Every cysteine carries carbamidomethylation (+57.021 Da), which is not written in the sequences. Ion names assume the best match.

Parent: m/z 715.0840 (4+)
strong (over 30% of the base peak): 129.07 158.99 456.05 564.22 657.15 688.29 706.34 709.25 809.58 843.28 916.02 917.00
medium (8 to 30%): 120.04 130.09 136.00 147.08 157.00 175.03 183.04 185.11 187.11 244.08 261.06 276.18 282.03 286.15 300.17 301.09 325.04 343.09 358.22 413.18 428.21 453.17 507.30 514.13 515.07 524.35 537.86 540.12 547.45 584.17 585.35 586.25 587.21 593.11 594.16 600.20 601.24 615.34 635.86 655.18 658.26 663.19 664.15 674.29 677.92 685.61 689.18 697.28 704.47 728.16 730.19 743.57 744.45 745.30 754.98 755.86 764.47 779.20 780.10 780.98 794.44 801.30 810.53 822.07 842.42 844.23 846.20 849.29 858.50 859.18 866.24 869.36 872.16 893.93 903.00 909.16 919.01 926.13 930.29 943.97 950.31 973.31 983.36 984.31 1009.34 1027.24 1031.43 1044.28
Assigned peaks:
y1 175.03
y3 453.17
y4 600.20
y5 657.15
y6 728.16
y7 843.28
y8 930.29
b14^2 809.58
b16^2 916.02
y1-H2O 157.00
y9-H2O 1009.34
b6 or b12^2 688.29
Y immonium 136.00
y5 M+1 658.26
y7 M+1 844.23
First choice: KVEVMTVSSNYHLEVNPSDAGM(ox)YDR
Estimated probability: 99%
Chemical formula: C121H189N33O43S2
Precursor mass error: +0.4 ppm
Bonds covered: 9 of 24
Neutral mass: 2856.307 Da

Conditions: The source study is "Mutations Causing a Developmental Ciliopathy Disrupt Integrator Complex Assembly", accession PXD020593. Species in the dataset: Drosophila melanogaster and Homo sapiens. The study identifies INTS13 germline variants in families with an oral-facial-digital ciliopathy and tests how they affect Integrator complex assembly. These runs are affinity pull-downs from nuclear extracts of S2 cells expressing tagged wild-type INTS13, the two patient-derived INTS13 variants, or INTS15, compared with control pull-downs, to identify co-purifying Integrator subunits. Experimental condition: strain: S2. The protease used was trypsin. The mass spectrometer used for acquisition was Orbitrap Fusion. Fragment masses are of low resolution, good to about 0.5 m/z.